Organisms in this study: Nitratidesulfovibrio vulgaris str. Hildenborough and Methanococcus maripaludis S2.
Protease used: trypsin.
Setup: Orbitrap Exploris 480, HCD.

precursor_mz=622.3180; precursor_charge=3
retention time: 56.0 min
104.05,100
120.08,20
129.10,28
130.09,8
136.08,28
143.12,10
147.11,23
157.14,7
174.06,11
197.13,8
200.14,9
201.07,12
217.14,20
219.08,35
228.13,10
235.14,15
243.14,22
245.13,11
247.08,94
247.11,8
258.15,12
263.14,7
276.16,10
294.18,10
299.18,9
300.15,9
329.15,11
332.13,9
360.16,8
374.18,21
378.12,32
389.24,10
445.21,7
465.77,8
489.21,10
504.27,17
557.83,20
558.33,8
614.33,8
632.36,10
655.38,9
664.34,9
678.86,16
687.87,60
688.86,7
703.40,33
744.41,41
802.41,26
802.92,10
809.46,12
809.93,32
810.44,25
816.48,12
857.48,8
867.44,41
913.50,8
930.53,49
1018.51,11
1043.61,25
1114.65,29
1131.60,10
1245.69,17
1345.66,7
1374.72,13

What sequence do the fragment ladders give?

Precursor at m/z 622.3180 and 3+, hence neutral mass 1863.932 Da.

The y series is read from the C-terminus and starts from water plus a proton (19.018):
y1 147.11: +128.09 = K
y2 276.16: +129.05 = E
y3 389.24: +113.08 = L/I
y4 504.27: +115.03 = D
y5 632.36: +128.09 = K
y6 703.40: +71.04 = A
y7 816.48: +113.08 = L/I
y8 930.53: +114.05 = N
y9 1043.61: +113.08 = L/I
y10 1114.65: +71.04 = A
y11 1245.69: +131.04 = M
y12 1374.72: +129.03 = E
Delta mass, final y ion to intact peptide (MH+): 490.22 = an open gap

b ladder (N-terminus first), start = proton (1.007):
b2 247.08: +246.07 = a mass that would fit D + M
b3 378.12: +131.04 = M

From b 378.12, y 1374.72 and the neutral mass: 113.11 = L/I

That gives [246.07 Da]MLEMALNLAKDLEK; these steps do not settle the rest. L stands for leucine or isoleucine, which have the same mass.

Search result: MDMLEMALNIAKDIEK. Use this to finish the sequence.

The gap of 246.07 is MD, calculated 246.067.
The whole peptide comes to 1863.914 Da, against 1863.932 measured.

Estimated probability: 99%
Assignments:
104.05 immonium M
129.10 y1-18
130.09 y1-17
147.11 y1
200.14 internal AK
217.14 internal ML-28
219.08 a2
228.13 internal LN
243.14 internal LE
245.13 internal ML
247.08 b2
258.15 y2-18
276.16 y2
332.13 internal EMA
360.16 internal DML
374.18 internal MLE
378.12 b3
389.24 y3
445.21 internal LEMA
465.77 y8^2
504.27 y4
557.83 y10^2
632.36 y5
678.86 y12-18^2
687.87 y12^2
703.40 y6
744.41 y13^2
809.93 y14^2
816.48 y7
867.44 y15^2
913.50 y8-17
930.53 y8
1043.61 y9
1114.65 y10
1245.69 y11
1374.72 y12